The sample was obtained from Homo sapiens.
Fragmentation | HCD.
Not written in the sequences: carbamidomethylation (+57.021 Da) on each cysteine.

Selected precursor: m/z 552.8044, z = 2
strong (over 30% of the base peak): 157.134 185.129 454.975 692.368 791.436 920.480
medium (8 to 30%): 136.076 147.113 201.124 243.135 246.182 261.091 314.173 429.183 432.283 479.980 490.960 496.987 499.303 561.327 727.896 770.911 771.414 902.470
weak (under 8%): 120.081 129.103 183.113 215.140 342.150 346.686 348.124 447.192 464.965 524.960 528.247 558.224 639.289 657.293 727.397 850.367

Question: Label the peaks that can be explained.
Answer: 129.103 y_1-H2O | 147.113 y_1 | 157.134 a_2 | 185.129 b_2 | 215.140 internal LE-CO | 243.135 internal LE | 246.182 y_2 | 261.091 internal ME | 314.173 b_3 | 346.686 y_6++ | 348.124 internal MES | 432.283 y_4 | 447.192 internal VMES | 561.327 y_5 | 692.368 y_6 | 791.436 y_7 | 902.470 y_8-H2O | 920.480 y_8

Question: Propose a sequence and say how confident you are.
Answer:
* ALEVMESVVK [almost certain]

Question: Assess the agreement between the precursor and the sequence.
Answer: The deviation from the calculated m/z of 552.8021 is +4.2 ppm.

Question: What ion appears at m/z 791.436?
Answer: m/z 791.436 represents y_7, namely the last 7 residues (VMESVVK), charge 1+.

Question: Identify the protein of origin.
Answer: Hepatocyte growth factor-regulated tyrosine kinase substrate (HGS, O14964), residues 64 to 73.